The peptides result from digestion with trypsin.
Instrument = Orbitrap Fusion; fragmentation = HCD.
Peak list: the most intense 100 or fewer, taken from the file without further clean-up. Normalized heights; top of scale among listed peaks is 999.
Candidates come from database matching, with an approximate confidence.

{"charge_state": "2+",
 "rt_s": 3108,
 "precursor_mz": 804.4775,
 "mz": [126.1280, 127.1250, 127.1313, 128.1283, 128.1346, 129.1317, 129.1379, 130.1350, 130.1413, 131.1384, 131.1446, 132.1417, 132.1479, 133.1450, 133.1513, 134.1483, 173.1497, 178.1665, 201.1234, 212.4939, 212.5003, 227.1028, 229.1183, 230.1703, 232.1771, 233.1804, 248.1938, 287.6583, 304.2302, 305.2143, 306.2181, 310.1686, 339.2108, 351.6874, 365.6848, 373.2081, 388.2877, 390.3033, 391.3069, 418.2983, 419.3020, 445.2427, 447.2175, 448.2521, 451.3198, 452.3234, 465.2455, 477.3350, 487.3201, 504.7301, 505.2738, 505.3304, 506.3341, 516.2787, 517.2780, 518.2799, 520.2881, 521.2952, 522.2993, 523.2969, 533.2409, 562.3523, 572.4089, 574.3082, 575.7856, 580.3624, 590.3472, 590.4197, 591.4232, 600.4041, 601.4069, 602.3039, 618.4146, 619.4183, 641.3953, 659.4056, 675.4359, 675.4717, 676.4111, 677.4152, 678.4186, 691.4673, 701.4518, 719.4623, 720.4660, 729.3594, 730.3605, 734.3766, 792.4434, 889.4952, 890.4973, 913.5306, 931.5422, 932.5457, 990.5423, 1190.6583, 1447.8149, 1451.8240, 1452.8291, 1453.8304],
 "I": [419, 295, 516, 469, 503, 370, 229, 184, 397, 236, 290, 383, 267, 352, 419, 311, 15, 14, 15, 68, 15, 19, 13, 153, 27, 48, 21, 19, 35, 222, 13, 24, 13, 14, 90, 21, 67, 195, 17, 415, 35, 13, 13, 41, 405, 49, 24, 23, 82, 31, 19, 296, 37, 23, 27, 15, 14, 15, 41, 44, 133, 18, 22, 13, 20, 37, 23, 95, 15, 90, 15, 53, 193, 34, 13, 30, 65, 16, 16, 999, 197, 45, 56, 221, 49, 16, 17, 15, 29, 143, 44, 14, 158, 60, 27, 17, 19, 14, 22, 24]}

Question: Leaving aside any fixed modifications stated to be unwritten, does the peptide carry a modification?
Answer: Yes, the peptide is modified: a TMTpro tag on the N-terminus and a TMTpro tag on K9.

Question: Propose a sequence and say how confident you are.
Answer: [+304.2071]-LSLTPDPEK[+304.2071] (almost certain)

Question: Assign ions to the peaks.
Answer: y3 677.4152 | reporter ion 127.1313 | reporter ion 128.1346 | reporter ion 128.1283 | reporter ion 126.1280 | reporter ion 133.1513 | b1 418.2983 | y1 451.3198 | reporter ion 130.1413 | reporter ion 132.1417 | reporter ion 129.1317 | reporter ion 133.1450 | reporter ion 134.1483 | b2 505.3304 | reporter ion 127.1250 | reporter ion 131.1446 | reporter ion 132.1479 | reporter ion 131.1384 | reporter ion 129.1379 | whole tag 305.2143 | b4 719.4623 | y3 M+1 678.4186 | a1 390.3033 | b3 618.4146 | reporter ion 130.1350 | b6 931.5422 | y5 889.4952 | a3 590.4197 | b3-H2O 600.4041 | b2-H2O 487.3201 | b6 M+1 932.5457 | b4-H2O 701.4518 | b4 M+1 720.4660 | y1 M+1 452.3234 | a4 691.4673 | y5 M+1 890.4973 | y2 580.3624 | b2 M+1 506.3341 | b1 M+1 419.3020 | b3 M+1 619.4183 | y3-H2O 659.4056 | y4 792.4434 | y6 990.5423 | a2 477.3350 | internal-PE 227.1028 | y2-H2O 562.3523 | a1 M+1 391.3069 | y8 1190.6583 | internal-SL 201.1234 | b3-H2O M+1 601.4069 | a3 M+1 591.4232 | b6-H2O 913.5306 | whole tag M+1 306.2181

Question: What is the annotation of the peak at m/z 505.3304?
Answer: m/z 505.3304 represents b2, namely the first 2 residues (LS), charge 1+.

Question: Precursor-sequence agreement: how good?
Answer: Theoretical m/z 804.4786; mass error -1.4 ppm.

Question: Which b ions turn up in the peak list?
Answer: b1, b2, b3, b4 and b6.